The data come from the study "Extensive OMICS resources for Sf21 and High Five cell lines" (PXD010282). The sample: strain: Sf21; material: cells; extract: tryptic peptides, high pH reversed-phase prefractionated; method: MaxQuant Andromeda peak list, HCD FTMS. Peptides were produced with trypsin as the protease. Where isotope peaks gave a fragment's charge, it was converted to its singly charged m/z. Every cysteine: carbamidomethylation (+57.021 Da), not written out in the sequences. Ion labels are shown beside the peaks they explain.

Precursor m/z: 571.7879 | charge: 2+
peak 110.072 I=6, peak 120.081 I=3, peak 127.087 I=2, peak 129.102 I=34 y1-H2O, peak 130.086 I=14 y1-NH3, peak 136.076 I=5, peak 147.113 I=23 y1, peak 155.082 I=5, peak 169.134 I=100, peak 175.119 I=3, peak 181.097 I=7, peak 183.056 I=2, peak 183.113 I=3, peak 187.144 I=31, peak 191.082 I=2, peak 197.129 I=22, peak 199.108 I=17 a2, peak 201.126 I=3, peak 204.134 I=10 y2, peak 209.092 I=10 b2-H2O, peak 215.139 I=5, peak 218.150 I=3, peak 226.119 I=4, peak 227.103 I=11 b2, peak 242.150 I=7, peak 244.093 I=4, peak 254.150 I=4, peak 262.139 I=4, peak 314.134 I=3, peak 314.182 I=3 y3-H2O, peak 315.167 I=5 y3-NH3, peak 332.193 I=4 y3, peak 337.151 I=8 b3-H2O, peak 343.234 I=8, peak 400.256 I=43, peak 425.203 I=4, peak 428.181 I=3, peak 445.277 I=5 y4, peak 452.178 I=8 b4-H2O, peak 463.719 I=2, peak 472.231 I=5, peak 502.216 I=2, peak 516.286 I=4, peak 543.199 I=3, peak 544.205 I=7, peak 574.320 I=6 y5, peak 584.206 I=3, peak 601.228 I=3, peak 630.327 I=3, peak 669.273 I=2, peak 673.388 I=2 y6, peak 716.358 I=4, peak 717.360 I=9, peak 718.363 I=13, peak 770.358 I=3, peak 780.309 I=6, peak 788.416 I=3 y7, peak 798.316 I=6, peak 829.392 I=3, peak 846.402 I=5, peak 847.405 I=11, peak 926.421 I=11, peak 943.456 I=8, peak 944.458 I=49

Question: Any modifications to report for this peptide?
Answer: No, there is none to report.

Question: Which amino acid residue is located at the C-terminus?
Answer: It is lysine (K).

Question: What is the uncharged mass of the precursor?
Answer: Subtract 1.00728 from the m/z and multiply the result by 2: 1141.561 Da.

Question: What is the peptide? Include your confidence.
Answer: EPQDVELQGK (99%)

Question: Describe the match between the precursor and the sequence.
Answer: That is an error of -0.2 ppm, since the calculated m/z is 571.7880.